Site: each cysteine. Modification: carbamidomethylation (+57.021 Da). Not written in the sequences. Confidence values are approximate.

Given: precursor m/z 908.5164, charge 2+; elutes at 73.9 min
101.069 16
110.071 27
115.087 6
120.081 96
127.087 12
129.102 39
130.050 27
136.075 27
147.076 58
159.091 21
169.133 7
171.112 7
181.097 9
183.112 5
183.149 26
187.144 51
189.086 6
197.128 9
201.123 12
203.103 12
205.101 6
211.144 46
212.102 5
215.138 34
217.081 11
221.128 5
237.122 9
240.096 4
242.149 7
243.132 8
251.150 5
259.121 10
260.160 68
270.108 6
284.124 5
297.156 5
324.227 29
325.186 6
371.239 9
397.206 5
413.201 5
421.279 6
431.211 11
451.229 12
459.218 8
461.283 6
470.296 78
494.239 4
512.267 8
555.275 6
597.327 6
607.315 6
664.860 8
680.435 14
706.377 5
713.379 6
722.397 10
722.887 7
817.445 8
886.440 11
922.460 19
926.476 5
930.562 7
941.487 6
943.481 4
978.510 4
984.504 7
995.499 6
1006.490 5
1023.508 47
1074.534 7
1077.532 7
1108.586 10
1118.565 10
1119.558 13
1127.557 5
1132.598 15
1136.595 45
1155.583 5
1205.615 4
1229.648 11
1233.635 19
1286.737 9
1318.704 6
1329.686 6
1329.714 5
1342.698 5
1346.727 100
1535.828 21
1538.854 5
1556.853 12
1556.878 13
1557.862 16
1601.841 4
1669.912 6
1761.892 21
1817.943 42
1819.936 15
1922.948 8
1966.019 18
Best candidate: TLTDVENLHLPLPLLQ - high, 99%
PTMs: none
Species: Bos taurus
Order taken from the database: T1-L2, T3-D4, E6-L8
Ions assigned: 147.076 (y1) | 260.160 (y2) | 470.296 (y4) | 680.435 (y6) | 930.562 (y8) | 1286.737 (y11) | 215.138 (b2) | 431.211 (b4) | 886.440 (b8) | 1023.508 (b9) | 512.267 (b9^2) | 1136.595 (b10) | 1233.635 (b11) | 1346.727 (b12) | 722.397 (b13^2) | 1556.878 (b14) | 130.050 (y1-17) | 242.149 (y2-18) | 243.132 (y2-17) | 197.128 (b2-18) | 413.201 (b4-18) | 1006.490 (b9-17) | 1118.565 (b10-18) | 1119.558 (b10-17) | 1329.714 (b12-17) | 664.860 (b12-18^2) | 713.379 (b13-18^2) | 1538.854 (b14-18) | 187.144 (a2) | 183.149 (internal LP-28) | 189.086 (internal TD-28) | 211.144 (internal LP) | 217.081 (internal TD) | 251.150 (internal LH) | 324.227 (internal LPL) | 421.279 (internal LPLP) | 461.283 (internal LHLP) | 101.069 (immonium Q) | 110.071 (immonium H)

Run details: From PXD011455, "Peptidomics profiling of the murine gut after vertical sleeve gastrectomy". The sample was obtained from Mus musculus. Recorded for this sample: extract: 80% acetonitrile supernatant, HLB solid phase extraction, reduced and alkylated peptides. The peptides were not produced by a protease digestion step. MS/MS acquired on Q Exactive.